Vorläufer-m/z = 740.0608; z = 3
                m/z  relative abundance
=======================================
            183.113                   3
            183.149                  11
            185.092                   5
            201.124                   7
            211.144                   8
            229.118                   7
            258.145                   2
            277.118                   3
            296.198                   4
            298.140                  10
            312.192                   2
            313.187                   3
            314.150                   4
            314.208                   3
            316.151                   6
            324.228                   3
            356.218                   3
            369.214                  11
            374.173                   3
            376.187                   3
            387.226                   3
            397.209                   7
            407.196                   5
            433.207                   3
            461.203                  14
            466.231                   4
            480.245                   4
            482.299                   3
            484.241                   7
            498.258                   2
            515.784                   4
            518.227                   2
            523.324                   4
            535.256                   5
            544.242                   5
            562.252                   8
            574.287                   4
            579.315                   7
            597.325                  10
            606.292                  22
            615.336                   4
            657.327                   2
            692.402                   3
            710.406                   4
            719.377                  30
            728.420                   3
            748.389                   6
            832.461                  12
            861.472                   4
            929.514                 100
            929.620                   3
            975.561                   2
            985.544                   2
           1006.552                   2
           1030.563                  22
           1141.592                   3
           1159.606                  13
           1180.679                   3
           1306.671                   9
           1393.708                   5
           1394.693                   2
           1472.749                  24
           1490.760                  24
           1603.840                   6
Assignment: LDSVSILPSFETPILAQMEK (very high, 99%)
Modified residues: none; Molecular formula: C100H164N22O32S; Theoretical neutral mass: 2217.1603 Da; Precursor error: +0.1 ppm; Intensity explained: 83%; Bonds covered: 14 of 19; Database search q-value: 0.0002; Taxon: Saccharomyces cerevisiae; Measured neutral mass: 2217.161 Da
What each peak is: 929.514 = y8; 719.377 = y6; 1490.760 = y13; 1472.749 = y13-18; 606.292 = y5; 1030.563 = y9; 461.203 = int. PSFE; 1159.606 = y10; 832.461 = y7; 183.149 = int. LP-28; 298.140 = b3-18; 597.325 = b6-18; 1306.671 = y11; 562.252 = int. PSFET; 211.144 = int. LP; 201.124 = a2; 397.209 = b4-18; 229.118 = b2; 484.241 = b5-18; 316.151 = b3; 1603.840 = y14; 535.256 = y4; 185.092 = int. PS; 407.196 = y3; 1393.708 = y12; 515.784 = y9^2+; 523.324 = int. PILAQ; 296.198 = int. SIL-18; 710.406 = b7-18; 615.336 = b6; 324.228 = int. ILP; 387.226 = int. SVSI; 1141.592 = y10-18; 728.420 = b7; 314.208 = int. SIL; 277.118 = int. FE; 313.187 = int. LAQ; 258.145 = y2-18; 518.227 = y4-17; 312.192 = int. TPI

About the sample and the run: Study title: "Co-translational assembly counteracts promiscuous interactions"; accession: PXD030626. Origin (species): Saccharomyces cerevisiae. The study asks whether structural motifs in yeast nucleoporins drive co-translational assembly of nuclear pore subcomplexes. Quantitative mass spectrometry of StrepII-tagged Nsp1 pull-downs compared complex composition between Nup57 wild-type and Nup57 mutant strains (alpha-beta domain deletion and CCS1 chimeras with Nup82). Proteins were cut into peptides with trypsin. The instrument used was Orbitrap Fusion Lumos. Processing: isotope clusters collapsed and converted to charge 1; other peaks left as measured.